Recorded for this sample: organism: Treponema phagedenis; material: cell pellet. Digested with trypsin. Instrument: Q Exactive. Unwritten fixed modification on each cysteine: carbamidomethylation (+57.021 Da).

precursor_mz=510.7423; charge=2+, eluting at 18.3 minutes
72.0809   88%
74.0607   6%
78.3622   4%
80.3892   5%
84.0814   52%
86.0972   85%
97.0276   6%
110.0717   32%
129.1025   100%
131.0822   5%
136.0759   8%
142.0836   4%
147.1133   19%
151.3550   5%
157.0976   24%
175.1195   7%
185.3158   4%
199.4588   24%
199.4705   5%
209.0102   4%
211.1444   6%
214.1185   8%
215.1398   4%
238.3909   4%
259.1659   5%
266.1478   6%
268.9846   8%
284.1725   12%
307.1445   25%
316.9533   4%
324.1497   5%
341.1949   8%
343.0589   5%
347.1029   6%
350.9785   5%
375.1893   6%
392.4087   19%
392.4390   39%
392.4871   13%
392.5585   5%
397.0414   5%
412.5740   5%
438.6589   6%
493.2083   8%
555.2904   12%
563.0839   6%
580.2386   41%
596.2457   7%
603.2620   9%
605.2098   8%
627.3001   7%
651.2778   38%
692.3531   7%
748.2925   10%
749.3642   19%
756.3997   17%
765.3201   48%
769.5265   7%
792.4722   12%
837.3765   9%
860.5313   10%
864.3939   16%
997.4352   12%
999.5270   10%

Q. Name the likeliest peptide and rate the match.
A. GVVNASGECK
Confidence in the match: 99%

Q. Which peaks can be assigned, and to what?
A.
- Imm-V, 72.0809
- Imm-K-NH3, 84.0814
- a2, 129.1025
- y1, 147.1133
- b2, 157.0976
- int VN, 214.1185
- y2, 307.1445
- int GEC, 347.1029
- y4, 493.2083
- y5, 580.2386
- y6, 651.2778
- y7-NH3, 748.2925
- y7, 765.3201
- y8, 864.3939

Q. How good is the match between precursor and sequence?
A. The computed m/z is 510.7426; the error is therefore -0.5 ppm.